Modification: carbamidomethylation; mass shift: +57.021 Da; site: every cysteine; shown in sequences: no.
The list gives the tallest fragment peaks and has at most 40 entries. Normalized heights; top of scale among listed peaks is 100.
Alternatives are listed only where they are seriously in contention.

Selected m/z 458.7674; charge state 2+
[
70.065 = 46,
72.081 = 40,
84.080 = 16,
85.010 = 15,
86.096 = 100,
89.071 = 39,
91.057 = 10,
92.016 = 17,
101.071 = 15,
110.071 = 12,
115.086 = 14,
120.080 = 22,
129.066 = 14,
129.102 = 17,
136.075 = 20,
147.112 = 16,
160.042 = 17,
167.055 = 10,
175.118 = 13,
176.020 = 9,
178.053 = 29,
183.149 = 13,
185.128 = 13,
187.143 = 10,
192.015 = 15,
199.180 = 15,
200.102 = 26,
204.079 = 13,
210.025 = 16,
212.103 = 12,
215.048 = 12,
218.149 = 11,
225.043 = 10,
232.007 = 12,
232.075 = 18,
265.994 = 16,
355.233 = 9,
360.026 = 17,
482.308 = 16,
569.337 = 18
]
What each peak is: {"147.112": "y1", "218.149": "y2", "232.075": "b2", "129.102": "y1-H2O", "204.079": "a2", "355.233": "int. AIGI", "84.080": "imm(K-NH3)", "86.096": "imm(L/I)"}
ID: ACAIGIIAK
P(correct): 40%
Other possibilities: something else, probability 60%
Observed mass: 915.520 Da

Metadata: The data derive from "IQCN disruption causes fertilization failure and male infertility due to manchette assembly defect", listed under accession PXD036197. Taxonomy: Mus musculus. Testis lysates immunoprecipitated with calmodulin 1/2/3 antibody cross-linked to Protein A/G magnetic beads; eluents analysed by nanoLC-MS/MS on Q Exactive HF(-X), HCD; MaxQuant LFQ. Sample conditions: strain: C57BL/6J; material: testis; time: 8 weeks of age; extract: calmodulin immunoprecipitation eluate. The sample was digested using trypsin. Measurements were performed with Q Exactive HF as the instrument. These are deconvoluted peaks, so an ion of higher charge, the precursor included, can appear at its 1+ m/z.